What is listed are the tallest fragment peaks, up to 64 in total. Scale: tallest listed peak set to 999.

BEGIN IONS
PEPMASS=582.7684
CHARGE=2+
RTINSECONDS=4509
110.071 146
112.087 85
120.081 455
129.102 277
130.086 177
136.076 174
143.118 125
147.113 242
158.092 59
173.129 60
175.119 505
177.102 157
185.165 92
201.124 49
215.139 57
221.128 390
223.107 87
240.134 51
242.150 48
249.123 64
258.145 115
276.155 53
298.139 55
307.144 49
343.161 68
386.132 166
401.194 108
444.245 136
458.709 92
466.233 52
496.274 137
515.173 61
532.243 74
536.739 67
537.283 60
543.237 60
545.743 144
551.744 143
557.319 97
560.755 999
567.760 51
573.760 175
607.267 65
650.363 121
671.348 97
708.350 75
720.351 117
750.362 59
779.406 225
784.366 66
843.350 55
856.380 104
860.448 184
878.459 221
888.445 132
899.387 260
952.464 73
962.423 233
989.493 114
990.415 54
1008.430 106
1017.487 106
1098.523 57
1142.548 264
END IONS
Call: TFDEIASGFR + a sodium ion in place of a proton (+21.982 Da) (site open) (good, 90%)
Protein match: Solute carrier family 2, facilitated glucose transporter member 1 (SLC2A1, P27674)
Residues: 459-468
Organism: Bos taurus
Measured neutral mass: 1163.522 Da
Fragment matches: 175.119 is y1; 120.081 is imm. F; 221.128 is a2; 899.387 is y8-NH3; 962.423 is a9; 779.406 is y7; 573.760 is prec-H2O(2+); 386.132 is b3; 650.363 is y6; 458.709 is y8(2+); 112.087 is imm. R-NH3; 532.243 is y9(2+); 249.123 is b2; 515.173 is b4; 537.283 is y5; 158.092 is y1-NH3; 843.350 is b8; 990.415 is b9

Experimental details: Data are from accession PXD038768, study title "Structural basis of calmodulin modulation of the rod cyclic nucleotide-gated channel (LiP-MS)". Organism of origin: Bos taurus. The sample: material: rod outer segment membranes. The protein sample was treated with trypsin for digestion. Fragmentation was carried out by HCD, with Orbitrap Exploris 480 as the instrument.